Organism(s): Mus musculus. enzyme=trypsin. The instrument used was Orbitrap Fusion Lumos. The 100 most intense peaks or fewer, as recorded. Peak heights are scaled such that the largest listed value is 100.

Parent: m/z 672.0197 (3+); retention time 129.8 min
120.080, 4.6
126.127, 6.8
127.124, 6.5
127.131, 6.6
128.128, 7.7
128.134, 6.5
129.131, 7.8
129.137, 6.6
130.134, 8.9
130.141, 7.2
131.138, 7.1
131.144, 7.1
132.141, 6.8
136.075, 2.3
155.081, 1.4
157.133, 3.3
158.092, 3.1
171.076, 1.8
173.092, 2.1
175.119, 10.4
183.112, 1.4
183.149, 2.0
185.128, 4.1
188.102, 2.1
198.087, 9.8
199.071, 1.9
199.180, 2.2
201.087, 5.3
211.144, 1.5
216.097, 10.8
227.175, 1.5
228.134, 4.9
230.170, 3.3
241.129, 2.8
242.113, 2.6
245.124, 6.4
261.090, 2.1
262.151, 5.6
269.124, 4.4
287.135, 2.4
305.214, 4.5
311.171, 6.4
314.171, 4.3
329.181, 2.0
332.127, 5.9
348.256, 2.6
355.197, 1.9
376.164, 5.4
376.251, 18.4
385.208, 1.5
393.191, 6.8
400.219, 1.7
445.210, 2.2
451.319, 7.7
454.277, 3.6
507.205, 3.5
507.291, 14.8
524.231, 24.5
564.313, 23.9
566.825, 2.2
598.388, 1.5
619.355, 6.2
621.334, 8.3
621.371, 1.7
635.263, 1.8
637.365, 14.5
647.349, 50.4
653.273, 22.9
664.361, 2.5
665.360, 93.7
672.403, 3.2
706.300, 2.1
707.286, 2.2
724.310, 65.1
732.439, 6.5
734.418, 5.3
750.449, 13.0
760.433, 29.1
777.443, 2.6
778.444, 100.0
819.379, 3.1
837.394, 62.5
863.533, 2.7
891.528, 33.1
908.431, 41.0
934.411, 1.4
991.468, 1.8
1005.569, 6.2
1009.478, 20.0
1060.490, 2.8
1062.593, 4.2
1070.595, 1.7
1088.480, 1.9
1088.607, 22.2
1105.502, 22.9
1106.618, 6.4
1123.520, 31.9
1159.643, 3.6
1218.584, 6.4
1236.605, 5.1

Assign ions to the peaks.
y1 +R 175.119, y2 +S 262.151, y3 +M 393.191, y4 +M 524.231, y5 +E 653.273, y6 +A 724.310, y7 +I 837.394, y8 +A 908.431, y9 +T 1009.478, y10 +N 1123.520, y11 +L 1236.605, b1 +[TMTpro]-A 376.251, b2 +M 507.291, b3 +G 564.313, b4 +T 665.360, b5 +L 778.444, b6 +L 891.528, b7 +N 1005.569, b8 +T 1106.618, y1-NH3 158.092, y2-NH3 245.124, y3-NH3 376.164, y4-NH3 507.205, y5-H2O 635.263, y6-H2O 706.300, y6-NH3 707.286, y7-H2O 819.379, y9-H2O 991.468, y10-H2O 1105.502, y11-H2O 1218.584, b4-H2O 647.349, b5-H2O 760.433, b8-H2O 1088.607, b9-H2O 1159.643, a1 348.256, a4 637.365, a5 750.449, a6 863.533, int(TA-H2O) 155.081, int(AI-CO) 157.133, int(TA) 173.092, int(AI) 185.128, int(NT-CO) 188.102, int(NT-H2O) 198.087, int(LL-CO) 199.180, int(AE) 201.087, int(NT) 216.097, int(LL) 227.175, int(LN) 228.134, int(EM) 261.090, int(NTA-H2O) 269.124, int(NTA) 287.135, int(LNT-H2O) 311.171, int(IAE) 314.171, int(LNT) 329.181, int(AEM) 332.127, int(AIAE) 385.208, int(LNTA) 400.219, int(IAEM) 445.210, whole tag 305.214, reporter ion 126.127, reporter ion 127.124, reporter ion 127.131, reporter ion 128.128, reporter ion 128.134, reporter ion 129.131, reporter ion 129.137, reporter ion 130.134, reporter ion 130.141, reporter ion 131.138, reporter ion 131.144, reporter ion 132.141

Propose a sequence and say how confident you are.
[TMTpro]-AMGTLLNTAIAEMMSR
Conf.: 0.99
Alternatives: none close

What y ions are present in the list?
y1, y2, y3, y4, y5, y6, y7, y8, y9, y10 and y11.

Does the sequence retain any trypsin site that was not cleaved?
None were missed.

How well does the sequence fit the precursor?
The deviation from the calculated m/z of 672.0200 is -0.5 ppm.